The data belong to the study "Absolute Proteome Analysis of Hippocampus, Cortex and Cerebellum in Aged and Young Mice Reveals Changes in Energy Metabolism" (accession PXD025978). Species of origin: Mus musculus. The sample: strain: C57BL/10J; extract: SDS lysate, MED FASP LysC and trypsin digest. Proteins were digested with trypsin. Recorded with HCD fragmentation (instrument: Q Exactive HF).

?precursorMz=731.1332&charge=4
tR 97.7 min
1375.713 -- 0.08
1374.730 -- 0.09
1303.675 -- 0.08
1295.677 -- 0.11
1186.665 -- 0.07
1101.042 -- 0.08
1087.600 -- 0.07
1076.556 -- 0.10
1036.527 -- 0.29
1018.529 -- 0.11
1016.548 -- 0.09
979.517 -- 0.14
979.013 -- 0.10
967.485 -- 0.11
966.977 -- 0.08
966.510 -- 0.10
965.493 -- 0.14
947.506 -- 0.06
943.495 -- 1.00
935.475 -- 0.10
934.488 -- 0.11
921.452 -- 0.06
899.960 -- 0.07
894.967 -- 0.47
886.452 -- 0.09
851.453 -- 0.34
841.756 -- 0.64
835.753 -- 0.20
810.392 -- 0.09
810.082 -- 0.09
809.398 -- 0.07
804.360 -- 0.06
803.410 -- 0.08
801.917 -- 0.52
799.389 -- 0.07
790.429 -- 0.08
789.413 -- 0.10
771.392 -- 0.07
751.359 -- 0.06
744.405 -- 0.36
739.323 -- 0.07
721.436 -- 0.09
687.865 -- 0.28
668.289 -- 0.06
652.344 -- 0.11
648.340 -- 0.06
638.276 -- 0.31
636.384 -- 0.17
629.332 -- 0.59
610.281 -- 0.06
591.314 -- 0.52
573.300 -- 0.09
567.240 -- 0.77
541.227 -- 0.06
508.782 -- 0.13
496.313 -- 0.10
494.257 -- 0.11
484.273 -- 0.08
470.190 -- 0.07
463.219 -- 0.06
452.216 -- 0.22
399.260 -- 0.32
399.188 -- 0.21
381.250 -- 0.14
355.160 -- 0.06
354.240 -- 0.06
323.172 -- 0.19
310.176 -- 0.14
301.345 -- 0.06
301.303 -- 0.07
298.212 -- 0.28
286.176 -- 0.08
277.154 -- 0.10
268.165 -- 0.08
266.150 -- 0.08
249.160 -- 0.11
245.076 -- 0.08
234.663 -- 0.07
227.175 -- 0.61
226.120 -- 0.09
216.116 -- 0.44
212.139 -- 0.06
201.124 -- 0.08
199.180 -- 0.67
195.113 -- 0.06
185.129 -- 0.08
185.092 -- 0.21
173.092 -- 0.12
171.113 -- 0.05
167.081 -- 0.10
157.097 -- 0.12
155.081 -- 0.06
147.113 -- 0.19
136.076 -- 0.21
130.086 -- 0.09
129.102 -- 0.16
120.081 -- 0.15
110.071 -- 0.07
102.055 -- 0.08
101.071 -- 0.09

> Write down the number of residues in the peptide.
It contains 27 residues.

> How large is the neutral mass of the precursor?
Computed: 2920.504 Da. Method: (m/z − 1.00728) × 4.

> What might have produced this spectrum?
1. ILATPPQEDAPSVDIANIRMPTPPSYK, 99%

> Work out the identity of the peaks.
101.071 imm(Q)
102.055 imm(E)
129.102 y1-H2O
130.086 y1-NH3
136.076 imm(Y)
147.113 y1
155.081 AT-H2O internal
157.097 PS-CO internal
167.081 PS-H2O internal
173.092 AT internal
185.092 PS internal
185.129 LA internal
195.113 PP internal
199.180 a2
226.120 PQ internal
227.175 b2
245.076 ED internal
268.165 LAT-H2O internal
286.176 LAT internal
298.212 b3
310.176 y2
323.172 PPQ internal
355.160 PQE internal
381.250 b4-H2O
399.188 PSVD internal
399.260 b4
452.216 y8-NH3++
470.190 PQED internal
494.257 y4
496.313 b5
541.227 PQEDA internal
567.240 PPQED internal
573.300 y5-H2O
591.314 y5
629.332 y17+++
638.276 PPQEDA internal
652.344 y11++
687.865 y12++
744.405 y13++
789.413 y7
801.917 y14++
809.398 y22+++
841.756 y23+++
851.453 y15++
886.452 y16-NH3++
894.967 y16++
934.488 y17-H2O++
943.495 y17++
965.493 b9
979.013 y18++
979.517 y18++ isotope
1036.527 b10
1076.556 y9
1101.042 y20++
1303.675 y11
1374.730 y12